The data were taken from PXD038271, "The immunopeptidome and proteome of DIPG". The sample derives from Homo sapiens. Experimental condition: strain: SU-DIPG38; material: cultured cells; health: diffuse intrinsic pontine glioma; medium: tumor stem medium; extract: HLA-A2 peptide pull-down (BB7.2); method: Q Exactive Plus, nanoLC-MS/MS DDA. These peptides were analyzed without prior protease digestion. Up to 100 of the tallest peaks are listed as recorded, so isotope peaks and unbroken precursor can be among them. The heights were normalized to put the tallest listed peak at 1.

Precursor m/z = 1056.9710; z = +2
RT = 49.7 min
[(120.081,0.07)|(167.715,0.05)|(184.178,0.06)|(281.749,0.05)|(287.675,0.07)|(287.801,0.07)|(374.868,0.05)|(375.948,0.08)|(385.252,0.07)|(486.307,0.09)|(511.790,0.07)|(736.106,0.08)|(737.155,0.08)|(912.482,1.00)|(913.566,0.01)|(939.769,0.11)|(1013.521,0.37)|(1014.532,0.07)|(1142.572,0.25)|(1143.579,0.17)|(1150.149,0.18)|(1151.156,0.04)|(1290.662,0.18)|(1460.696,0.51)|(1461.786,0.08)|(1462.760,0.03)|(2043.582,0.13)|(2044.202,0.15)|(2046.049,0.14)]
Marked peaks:
* 120.081 = immonium F
* 385.252 = y3+
* 486.307 = y4+
* 912.482 = y8+
* 1013.521 = y9+
* 1014.532 = y9+ isotope
* 1142.572 = y10+
* 1143.579 = y10+ isotope
* 1460.696 = y13+
Assignment: FSSDSEGNFETPEAETPIR
How sure: 0.90
Calculated mass: 2111.9284 Da; Bonds covered: 6 of 18; Species: Homo sapiens; Observed mass: 2111.927 Da; Order not shown by the fragments: F1-E6, G7-F9, P12-E15, P17-R19